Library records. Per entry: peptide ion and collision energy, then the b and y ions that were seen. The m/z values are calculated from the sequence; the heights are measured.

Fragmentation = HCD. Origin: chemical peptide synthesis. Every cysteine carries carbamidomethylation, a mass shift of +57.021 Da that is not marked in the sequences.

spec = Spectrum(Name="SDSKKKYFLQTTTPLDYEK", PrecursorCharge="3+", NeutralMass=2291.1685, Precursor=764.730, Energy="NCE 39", peaks={147.113: (423, "y1"), 203.066: (162, "b2"), 276.155: (193, "y2"), 439.219: (383, "y3"), 546.288: (45, "b5"), 549.303: (72, "b9²⁺"), 554.246: (365, "y4"), 667.330: (159, "y5"), 764.383: (999, "y6"), 764.904: (50, "b13²⁺"), 837.446: (49, "b7"), 865.430: (118, "y7"), 966.478: (99, "y8"), 1067.526: (95, "y9")})

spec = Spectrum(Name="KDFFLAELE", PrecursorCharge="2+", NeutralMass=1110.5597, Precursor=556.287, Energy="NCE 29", peaks={148.060: (909, "y1"), 244.129: (60, "b2"), 261.145: (731, "y2"), 326.179: (14, "b5²⁺"), 361.697: (42, "b6²⁺"), 390.187: (47, "y3"), 391.198: (78, "b3"), 426.219: (47, "b7²⁺"), 461.224: (82, "y4"), 538.266: (106, "b4"), 574.308: (37, "y5"), 651.350: (295, "b5"), 722.387: (310, "b6"), 851.430: (999, "b7"), 964.514: (320, "b8")})

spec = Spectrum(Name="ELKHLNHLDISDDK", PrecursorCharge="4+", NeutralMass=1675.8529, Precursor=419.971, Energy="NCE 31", peaks={147.113: (424, "y1"), 232.603: (46, "y4²⁺"), 243.134: (14, "b2"), 262.140: (999, "y2"), 289.145: (12, "y5²⁺"), 367.533: (8, "b9³⁺"), 377.167: (305, "y3"), 405.228: (223, "b10³⁺"), 436.741: (56, "b7²⁺"), 464.199: (874, "y4"), 471.730: (41, "y8²⁺"), 493.283: (42, "b8²⁺"), 528.751: (10, "y9²⁺"), 550.796: (197, "b9²⁺"), 577.283: (302, "y5"), 585.293: (45, "y10²⁺"), 653.823: (11, "y11²⁺"), 692.310: (262, "y6"), 805.394: (41, "y7"), 872.474: (9, "b7"), 1056.496: (7, "y9")})

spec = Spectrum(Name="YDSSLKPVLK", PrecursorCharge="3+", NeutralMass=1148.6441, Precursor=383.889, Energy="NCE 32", peaks={147.113: (683, "y1"), 228.663: (171, "y4²⁺"), 260.197: (582, "y2"), 279.098: (272, "b2"), 292.710: (18, "y5²⁺"), 349.252: (45, "y6²⁺"), 359.265: (111, "y3"), 366.130: (41, "b3"), 392.768: (232, "y7²⁺"), 436.284: (331, "y8²⁺"), 453.162: (15, "b4"), 456.318: (999, "y4"), 493.798: (389, "y9²⁺"), 584.413: (316, "y5"), 697.497: (166, "y6"), 784.529: (152, "y7"), 791.393: (11, "b7"), 871.561: (16, "y8"), 890.462: (14, "b8")})

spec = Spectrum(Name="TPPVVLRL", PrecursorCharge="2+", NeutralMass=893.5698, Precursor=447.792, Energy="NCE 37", peaks={132.102: (4, "y1"), 199.108: (99, "b2"), 288.203: (37, "y2"), 296.160: (13, "b3"), 348.742: (126, "y6²⁺"), 382.245: (4, "b7²⁺"), 395.229: (2, "b4"), 397.268: (97, "y7²⁺"), 401.287: (54, "y3"), 494.297: (2, "b5"), 500.355: (247, "y4"), 599.424: (212, "y5"), 696.477: (999, "y6"), 793.529: (21, "y7")})

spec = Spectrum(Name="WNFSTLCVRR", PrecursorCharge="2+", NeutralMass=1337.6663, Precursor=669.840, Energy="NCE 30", peaks={175.119: (999, "y1"), 301.130: (455, "b2"), 446.245: (96, "y7²⁺"), 448.198: (129, "b3"), 519.779: (148, "y8²⁺"), 576.801: (315, "y9²⁺"), 590.319: (116, "y4"), 891.483: (140, "y7"), 1038.551: (157, "y8"), 1164.562: (435, "b9")})

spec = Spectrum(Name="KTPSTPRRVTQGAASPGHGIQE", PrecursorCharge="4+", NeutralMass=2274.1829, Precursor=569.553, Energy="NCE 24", peaks={148.060: (211, "y1"), 230.150: (92, "b2"), 276.119: (186, "y2"), 446.225: (59, "y4"), 513.618: (77, "b15³⁺"), 610.662: (148, "b18³⁺"), 629.670: (231, "b19³⁺"), 667.364: (377, "b20³⁺"), 682.687: (999, "y20³⁺"), 710.051: (144, "b21³⁺"), 716.370: (692, "y21³⁺"), 737.358: (58, "y7")})

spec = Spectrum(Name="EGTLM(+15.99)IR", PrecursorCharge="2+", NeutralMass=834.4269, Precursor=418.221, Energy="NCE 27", peaks={175.119: (285, "y1"), 187.071: (46, "b2"), 274.665: (205, "y4²⁺"), 288.119: (29, "b3"), 288.203: (751, "y2"), 325.189: (85, "y5²⁺"), 353.699: (7, "y6²⁺"), 435.238: (999, "y3"), 548.323: (332, "y4"), 649.370: (103, "y5"), 706.392: (72, "y6")})

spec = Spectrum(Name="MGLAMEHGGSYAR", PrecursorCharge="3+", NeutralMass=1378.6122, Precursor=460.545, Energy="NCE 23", peaks={175.119: (14, "y1"), 189.069: (96, "b2"), 302.153: (46, "b3"), 373.190: (11, "b4"), 374.180: (46, "y7²⁺"), 385.670: (6, "b7²⁺"), 438.702: (27, "y8²⁺"), 496.251: (4, "y4"), 504.222: (119, "y9²⁺"), 539.740: (343, "y10²⁺"), 553.273: (14, "y5"), 596.282: (215, "y11²⁺"), 610.294: (68, "y6"), 624.793: (999, "y12²⁺"), 633.273: (8, "b6"), 747.353: (40, "y7"), 876.396: (19, "y8"), 1007.436: (7, "y9"), 1078.474: (4, "y10")})

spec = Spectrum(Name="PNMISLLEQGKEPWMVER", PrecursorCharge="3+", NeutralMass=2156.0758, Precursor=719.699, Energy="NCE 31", peaks={175.119: (200, "y1"), 212.103: (999, "b2"), 304.162: (90, "y2"), 343.143: (656, "b3"), 403.230: (96, "y3"), 409.205: (108, "y6²⁺"), 456.228: (163, "b4"), 534.270: (131, "y4"), 537.774: (15, "y8²⁺"), 543.260: (70, "b5"), 630.314: (73, "y10²⁺"), 656.344: (74, "b6"), 670.848: (62, "b12²⁺"), 694.835: (107, "y11²⁺"), 751.377: (250, "y12²⁺"), 769.428: (24, "b7"), 807.919: (134, "y13²⁺"), 817.403: (942, "y6"), 851.435: (871, "y14²⁺"), 898.470: (48, "b8"), 907.977: (416, "y15²⁺"), 946.445: (357, "y7"), 973.497: (464, "y16²⁺"), 1030.519: (369, "y17²⁺"), 1074.540: (87, "y8"), 1131.562: (282, "y9"), 1259.620: (136, "y10"), 1388.663: (101, "y11"), 1501.747: (48, "y12")})

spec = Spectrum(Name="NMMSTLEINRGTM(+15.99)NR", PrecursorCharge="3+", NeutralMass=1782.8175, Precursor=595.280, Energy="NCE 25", peaks={175.119: (21, "y1"), 246.091: (128, "b2"), 377.131: (71, "b3"), 489.251: (19, "y8²⁺"), 553.772: (34, "y9²⁺"), 595.786: (353, "b10²⁺"), 610.314: (66, "y10²⁺"), 660.838: (143, "y11²⁺"), 704.354: (565, "y12²⁺"), 769.874: (999, "y13²⁺"), 835.395: (53, "y14²⁺")})

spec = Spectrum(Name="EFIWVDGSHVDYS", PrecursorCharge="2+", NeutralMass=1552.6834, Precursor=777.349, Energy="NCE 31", peaks={106.050: (24, "y1"), 269.113: (84, "y2"), 277.118: (999, "b2"), 390.202: (251, "b3"), 440.178: (11, "y8²⁺"), 576.282: (102, "b4"), 582.751: (21, "y10²⁺"), 620.267: (114, "y5"), 639.293: (18, "y11²⁺"), 675.350: (35, "b5"), 707.299: (30, "y6"), 764.321: (156, "y7"), 879.348: (359, "y8"), 978.416: (401, "y9"), 1164.496: (451, "y10"), 1277.580: (89, "y11"), 1285.585: (41, "b11")})

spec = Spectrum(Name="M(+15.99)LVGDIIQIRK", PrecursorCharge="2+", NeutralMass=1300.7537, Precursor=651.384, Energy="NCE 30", peaks={147.113: (125, "y1"), 261.127: (424, "b2"), 303.214: (92, "y2"), 360.195: (500, "b3"), 416.298: (30, "y3"), 471.790: (59, "y8²⁺"), 521.324: (149, "y9²⁺"), 532.244: (58, "b5"), 544.357: (151, "y4"), 577.866: (28, "y10²⁺"), 645.328: (20, "b6"), 657.441: (208, "y5"), 770.525: (194, "y6"), 885.552: (75, "y7"), 942.573: (999, "y8"), 1041.641: (619, "y9")})

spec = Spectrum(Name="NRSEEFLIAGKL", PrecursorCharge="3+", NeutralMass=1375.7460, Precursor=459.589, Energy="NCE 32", peaks={132.102: (209, "y1"), 251.173: (68, "y5²⁺"), 260.197: (138, "y2"), 271.151: (34, "b2"), 308.638: (35, "b5²⁺"), 317.218: (262, "y3"), 358.183: (22, "b3"), 388.255: (655, "y4"), 487.226: (149, "b4"), 501.340: (495, "y5"), 614.424: (102, "y6"), 616.269: (912, "b5"), 623.333: (31, "b11²⁺"), 763.337: (999, "b6"), 876.421: (561, "b7")})